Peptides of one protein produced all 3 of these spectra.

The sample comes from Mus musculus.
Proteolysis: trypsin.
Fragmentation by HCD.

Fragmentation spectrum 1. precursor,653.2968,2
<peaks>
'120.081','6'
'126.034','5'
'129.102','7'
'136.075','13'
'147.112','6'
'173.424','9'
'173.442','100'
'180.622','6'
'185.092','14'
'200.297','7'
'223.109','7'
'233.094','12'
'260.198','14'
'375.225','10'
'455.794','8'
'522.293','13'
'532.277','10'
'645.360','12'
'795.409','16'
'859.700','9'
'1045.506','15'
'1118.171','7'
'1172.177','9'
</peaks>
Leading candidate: EMSYC(cam)LFDLK, probability 0.99
Fragment ions: 120.08 immonium F; 129.10 y1-H2O; 136.08 immonium Y; 147.11 y1; 233.09 a2; 260.20 y2; 375.23 y3; 522.29 y4; 795.41 y6; 1045.51 y8

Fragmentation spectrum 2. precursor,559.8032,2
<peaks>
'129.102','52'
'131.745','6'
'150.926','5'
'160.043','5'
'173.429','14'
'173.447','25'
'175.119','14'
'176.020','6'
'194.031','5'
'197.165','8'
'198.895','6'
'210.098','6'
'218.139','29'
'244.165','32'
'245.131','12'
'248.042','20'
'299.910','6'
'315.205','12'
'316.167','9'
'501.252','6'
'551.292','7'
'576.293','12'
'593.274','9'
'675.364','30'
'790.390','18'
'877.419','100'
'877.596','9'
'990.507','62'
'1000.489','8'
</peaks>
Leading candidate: KLSDVC(cam)QLR, probability 0.99
Fragment ions: 175.12 y1; 501.25 int. VC(cam)QL; 551.29 parent-NH3²⁺; 576.29 y4; 675.36 y5; 790.39 y6; 877.42 y7; 990.51 y8

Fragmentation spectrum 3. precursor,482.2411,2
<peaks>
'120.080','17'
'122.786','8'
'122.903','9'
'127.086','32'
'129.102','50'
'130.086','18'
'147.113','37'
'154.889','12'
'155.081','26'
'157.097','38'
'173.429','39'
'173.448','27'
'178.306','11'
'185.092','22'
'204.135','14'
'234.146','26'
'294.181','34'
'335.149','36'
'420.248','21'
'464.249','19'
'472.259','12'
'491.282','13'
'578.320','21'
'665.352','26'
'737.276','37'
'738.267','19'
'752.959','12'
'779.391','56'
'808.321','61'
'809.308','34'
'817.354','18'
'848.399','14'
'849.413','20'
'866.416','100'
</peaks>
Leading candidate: PSNSSASVSK, probability 0.99
Fragment ions: 129.10 y1-H2O; 130.09 y1-NH3; 147.11 y1; 157.10 a2; 185.09 b2; 234.15 y2; 420.25 y4; 491.28 y5; 578.32 y6; 665.35 y7; 779.39 y8; 817.35 b9; 848.40 y9-H2O; 866.42 y9

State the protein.
Centrosomal protein of 85 kDa-like (Cep85l, A0A1W2P884).

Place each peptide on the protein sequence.
PSNSSASVSK (104-113), EMSYCLFDLK (719-728), KLSDVCQLR (773-781).

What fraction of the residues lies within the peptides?
29 of 806 residues, which is 4%.